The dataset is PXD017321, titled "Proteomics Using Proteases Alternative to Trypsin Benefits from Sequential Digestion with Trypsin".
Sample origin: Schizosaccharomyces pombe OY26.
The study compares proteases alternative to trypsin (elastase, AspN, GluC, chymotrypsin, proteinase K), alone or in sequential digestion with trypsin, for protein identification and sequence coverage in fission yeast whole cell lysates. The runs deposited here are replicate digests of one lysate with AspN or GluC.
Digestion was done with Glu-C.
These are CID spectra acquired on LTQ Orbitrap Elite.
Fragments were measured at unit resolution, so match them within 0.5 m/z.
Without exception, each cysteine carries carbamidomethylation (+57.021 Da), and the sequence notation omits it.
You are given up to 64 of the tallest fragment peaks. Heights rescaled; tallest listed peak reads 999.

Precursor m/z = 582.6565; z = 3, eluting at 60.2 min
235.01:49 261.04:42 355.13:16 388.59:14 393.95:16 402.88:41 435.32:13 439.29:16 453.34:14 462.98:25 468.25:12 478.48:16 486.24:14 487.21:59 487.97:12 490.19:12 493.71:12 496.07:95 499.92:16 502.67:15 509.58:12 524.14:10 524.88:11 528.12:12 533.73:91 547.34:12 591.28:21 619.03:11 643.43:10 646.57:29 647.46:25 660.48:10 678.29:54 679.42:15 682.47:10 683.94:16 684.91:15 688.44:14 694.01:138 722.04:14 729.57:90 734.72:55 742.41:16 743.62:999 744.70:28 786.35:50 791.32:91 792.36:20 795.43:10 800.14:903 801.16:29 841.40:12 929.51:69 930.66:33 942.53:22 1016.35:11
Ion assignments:
m/z 261.04: y2
m/z 402.88: b7++
m/z 496.07: b13+++
m/z 533.73: y14+++ or b14+++
m/z 591.28: y11-H2O++
m/z 694.01: b12++
m/z 743.62: b13++
m/z 786.35: b7-H2O
m/z 800.14: y14++ or b14++
m/z 942.53: y8
Best match: FKRDGTVTVRPEVLE
Confidence in the match: almost certain, 99%
PTMs: none
Chemical formula: C77H128N22O24
Calculated monoisotopic mass: 1744.9472 Da
Matched intensity: 69%
Bond coverage: 3 of 14
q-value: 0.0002
Order not shown by the fragments: F1-V7, T8-E12, L14-E15